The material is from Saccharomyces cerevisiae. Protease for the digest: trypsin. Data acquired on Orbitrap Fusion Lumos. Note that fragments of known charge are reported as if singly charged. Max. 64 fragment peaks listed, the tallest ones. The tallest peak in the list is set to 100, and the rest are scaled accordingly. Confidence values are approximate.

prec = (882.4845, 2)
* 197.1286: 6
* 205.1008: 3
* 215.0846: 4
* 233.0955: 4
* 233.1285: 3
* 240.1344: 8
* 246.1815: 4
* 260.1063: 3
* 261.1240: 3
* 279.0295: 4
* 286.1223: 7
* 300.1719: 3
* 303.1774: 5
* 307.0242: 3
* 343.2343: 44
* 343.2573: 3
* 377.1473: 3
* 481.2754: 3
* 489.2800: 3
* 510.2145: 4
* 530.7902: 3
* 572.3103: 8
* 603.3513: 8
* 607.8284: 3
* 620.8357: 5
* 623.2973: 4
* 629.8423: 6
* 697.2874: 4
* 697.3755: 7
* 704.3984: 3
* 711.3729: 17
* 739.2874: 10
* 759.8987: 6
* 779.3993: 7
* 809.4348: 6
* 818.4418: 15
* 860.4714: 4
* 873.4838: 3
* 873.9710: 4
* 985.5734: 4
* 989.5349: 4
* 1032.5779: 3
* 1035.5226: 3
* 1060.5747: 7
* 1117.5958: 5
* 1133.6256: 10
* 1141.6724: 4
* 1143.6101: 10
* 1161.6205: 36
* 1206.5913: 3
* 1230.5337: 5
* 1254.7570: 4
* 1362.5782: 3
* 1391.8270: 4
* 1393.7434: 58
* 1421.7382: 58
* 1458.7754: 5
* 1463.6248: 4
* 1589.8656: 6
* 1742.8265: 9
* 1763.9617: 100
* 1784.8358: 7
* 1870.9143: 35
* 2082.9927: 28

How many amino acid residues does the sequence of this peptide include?
Residues: 16.

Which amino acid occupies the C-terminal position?
K, lysine.

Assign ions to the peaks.
y2 (246.1815), y3 (343.2343), y5 (603.3513), y6 (704.3984), y9 (985.5734), y10 (1141.6724), y11 (1254.7570), y12 (1391.8270), b5 (510.2145), b6 (623.2973), b7 (779.3993), b9 (989.5349), b10 (1060.5747), b10²⁺ (530.7902), b11 (1161.6205), b12²⁺ (629.8423), b13 (1421.7382), b13²⁺ (711.3729), b14²⁺ (759.8987), b15²⁺ (809.4348), b11-H2O (1143.6101), b11-H2O²⁺ (572.3103), b12-H2O²⁺ (620.8357), a10 (1032.5779), a11 (1133.6256), a13 (1393.7434), precursor-H2O²⁺ (873.4838), precursor-NH3²⁺ (873.9710), precursor (1763.9617), int PV (197.1286), int PY-CO (233.1285), int PY (261.1240)

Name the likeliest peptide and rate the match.
PGSMHLRPIATPYPVK
Reliability: 98%